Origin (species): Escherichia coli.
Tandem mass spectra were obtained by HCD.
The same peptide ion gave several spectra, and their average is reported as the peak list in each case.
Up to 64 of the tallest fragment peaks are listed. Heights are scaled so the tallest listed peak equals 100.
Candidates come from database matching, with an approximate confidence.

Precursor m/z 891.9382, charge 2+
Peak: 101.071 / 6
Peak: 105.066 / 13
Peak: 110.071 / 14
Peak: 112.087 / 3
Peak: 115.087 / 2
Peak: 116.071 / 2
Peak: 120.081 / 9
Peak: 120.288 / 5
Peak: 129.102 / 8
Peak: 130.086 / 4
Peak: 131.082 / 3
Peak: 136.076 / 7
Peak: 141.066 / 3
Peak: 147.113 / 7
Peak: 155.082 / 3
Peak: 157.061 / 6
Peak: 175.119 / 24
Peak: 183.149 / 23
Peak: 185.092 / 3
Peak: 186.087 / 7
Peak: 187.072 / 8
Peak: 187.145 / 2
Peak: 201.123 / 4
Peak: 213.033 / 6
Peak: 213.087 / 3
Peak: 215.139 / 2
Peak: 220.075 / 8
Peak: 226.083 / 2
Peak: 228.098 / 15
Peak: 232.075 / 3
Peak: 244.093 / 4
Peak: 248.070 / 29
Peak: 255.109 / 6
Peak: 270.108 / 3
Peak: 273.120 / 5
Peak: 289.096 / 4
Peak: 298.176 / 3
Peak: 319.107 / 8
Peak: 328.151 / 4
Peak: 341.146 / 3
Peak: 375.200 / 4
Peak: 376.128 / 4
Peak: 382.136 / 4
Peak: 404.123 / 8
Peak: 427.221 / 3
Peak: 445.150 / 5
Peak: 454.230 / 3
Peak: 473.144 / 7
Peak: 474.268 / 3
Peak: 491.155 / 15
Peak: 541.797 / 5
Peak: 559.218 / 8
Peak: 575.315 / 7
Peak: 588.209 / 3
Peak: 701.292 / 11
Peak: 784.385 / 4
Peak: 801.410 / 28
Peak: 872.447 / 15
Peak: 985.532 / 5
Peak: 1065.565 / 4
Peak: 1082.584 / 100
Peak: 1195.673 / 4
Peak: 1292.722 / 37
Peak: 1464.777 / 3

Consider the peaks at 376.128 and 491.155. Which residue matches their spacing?
They sit 115.027 apart, and that matches aspartate (D) (residue mass 115.027).

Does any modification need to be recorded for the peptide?
Yes, namely carbamidomethylation on C2.

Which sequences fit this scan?
  SC[Carbamidomethyl]AGDPIPLAPETVAER (very high)

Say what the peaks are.
1082.584 = y10, 1292.722 = y12, 248.070 = b2, 801.410 = y7, 175.119 = y1, 491.155 = b5, 872.447 = y8, 701.292 = b7, 319.107 = b3, 404.123 = int(C[Carbamidomethyl]AGD), 220.075 = a2, 473.144 = b5-H2O, 575.315 = y5, 541.797 = y10²⁺, 985.532 = y9, 784.385 = y7-NH3, 376.128 = b4, 328.151 = int(PET), 1065.565 = y10-NH3, 289.096 = int(C[Carbamidomethyl]AG), 1195.673 = y11, 375.200 = y3, 201.123 = int(TV), 244.093 = int(AGD), 232.075 = int(C[Carbamidomethyl]A), 341.146 = int(AGDP), 213.087 = int(DP), 270.108 = int(GDP), 1464.777 = y14, 588.209 = b6, 185.092 = int(DP-CO), 112.087 = immonium R-NH3, 427.221 = int(PETV), 474.268 = y4